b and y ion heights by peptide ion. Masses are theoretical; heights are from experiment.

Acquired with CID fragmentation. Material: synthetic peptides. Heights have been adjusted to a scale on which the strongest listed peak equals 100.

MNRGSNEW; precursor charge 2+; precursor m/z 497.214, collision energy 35
205.097 41 y(1)
230.110 1 b(4)++
246.091 2 b(2)
334.140 4 y(2)
395.169 12 b(7)++
402.192 11 b(3)
448.183 4 y(3)
459.213 2 b(4)
535.215 1 y(4)
546.245 7 b(5)
592.236 5 y(5)
660.288 17 b(6)
748.337 7 y(6)
789.331 100 b(7)
862.380 6 y(7)

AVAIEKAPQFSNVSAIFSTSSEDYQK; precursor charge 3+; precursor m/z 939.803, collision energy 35
275.171 2 y(2)
277.134 1 y(4)++
341.656 1 y(5)++
342.208 1 b(7)++
355.234 2 b(4)
385.172 1 y(6)++
390.734 1 b(8)++
438.235 15 y(3)
479.212 1 y(8)++
484.277 4 b(5)
528.298 1 b(10)++
553.262 39 y(4)
571.814 2 b(11)++
596.262 2 y(10)++
612.372 7 b(6)
628.835 9 b(12)++
652.804 4 y(11)++
682.304 32 y(5)
683.409 36 b(7)
688.322 2 y(12)++
721.886 5 b(14)++
731.838 3 y(13)++
757.404 33 b(15)++
769.336 72 y(6)
780.461 1 b(8)
838.394 11 y(15)++
856.368 65 y(7)
881.910 3 y(16)++
908.520 15 b(9)
930.996 14 b(18)++
955.444 4 y(17)++
957.416 42 y(8)
1044.448 67 y(9)
1055.588 10 b(10)
1068.552 26 b(21)++
1142.620 5 b(11)
1167.566 6 y(21)++
1191.516 100 y(10)
1232.087 3 y(22)++
1256.663 4 b(12)
1304.600 22 y(11)
1355.732 11 b(13)
1373.682 1 y(25)++
1375.638 6 y(12)
1442.764 2 b(14)
1462.670 15 y(13)
1513.801 5 b(15)
1561.738 1 y(14)
1626.885 5 b(16)
1675.781 1 y(15)
1762.813 1 y(16)
1773.953 1 b(17)
1860.985 1 b(18)
1909.881 1 y(17)

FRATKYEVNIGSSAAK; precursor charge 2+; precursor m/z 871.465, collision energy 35
289.187 9 y(3)
304.177 11 b(2)
374.203 4 y(8)++
375.214 6 b(3)
376.219 18 y(4)
463.251 17 y(5)
476.262 13 b(4)
488.259 2 y(10)++
498.269 4 b(8)++
520.273 84 y(6)
555.291 8 b(9)++
604.357 43 b(5)
611.833 11 b(10)++
633.357 40 y(7)
640.343 11 b(11)++
684.362 6 y(13)++
719.880 9 y(14)++
727.375 15 b(13)++
747.400 65 y(8)
762.894 41 b(14)++
767.420 30 b(6)
797.931 11 y(15)++
798.412 83 b(15)++
846.468 81 y(9)
896.462 100 b(7)
975.511 33 y(10)
995.531 79 b(8)
1109.574 73 b(9)
1138.574 51 y(11)
1222.658 97 b(10)
1266.669 13 y(12)
1279.679 37 b(11)
1366.711 15 b(12)
1367.717 17 y(13)
1438.754 31 y(14)
1453.743 11 b(13)
1524.781 29 b(14)
1595.818 17 b(15)